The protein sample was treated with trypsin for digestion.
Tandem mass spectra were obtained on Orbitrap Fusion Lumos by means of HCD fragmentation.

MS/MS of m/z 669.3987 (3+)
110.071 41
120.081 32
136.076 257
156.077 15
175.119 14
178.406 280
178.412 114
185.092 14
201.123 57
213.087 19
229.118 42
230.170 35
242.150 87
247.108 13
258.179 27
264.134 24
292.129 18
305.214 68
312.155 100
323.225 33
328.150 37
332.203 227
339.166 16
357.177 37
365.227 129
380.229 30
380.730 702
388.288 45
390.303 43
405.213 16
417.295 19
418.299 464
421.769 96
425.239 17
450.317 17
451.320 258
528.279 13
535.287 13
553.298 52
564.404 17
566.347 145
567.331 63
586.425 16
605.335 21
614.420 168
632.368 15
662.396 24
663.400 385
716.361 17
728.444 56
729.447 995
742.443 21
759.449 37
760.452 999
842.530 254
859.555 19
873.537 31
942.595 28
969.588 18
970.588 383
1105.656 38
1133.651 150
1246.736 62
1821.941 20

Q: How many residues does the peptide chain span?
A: A total of 12 residues.

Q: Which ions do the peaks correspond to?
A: 136.076 imm(Y); 185.092 int. PD-CO; 201.123 int. DL-CO; 213.087 int. PD; 229.118 int. DL; 242.150 int. LQ; 264.134 int. QY-CO; 292.129 int. QY; 305.214 intact tag; 312.155 int. PVD; 332.203 y3 2+; 357.177 int. DLQ; 380.730 y4 2+; 390.303 a1; 405.213 int. LQY; 418.299 b1; 425.239 int. PVDL; 451.320 y1; 553.298 int. PVDLQ; 566.347 y2; 586.425 a3; 614.420 b3; 663.400 y3; 716.361 int. PVDLQY; 729.447 b4; 742.443 y4-H2O; 760.452 y4; 842.530 b5; 873.537 y5; 942.595 a6; 970.588 b6; 1105.656 a7; 1133.651 b7; 1246.736 b8

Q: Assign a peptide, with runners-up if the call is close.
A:
1. (tmtpro)-LPVDLQYLPPDK(tmtpro) (very high)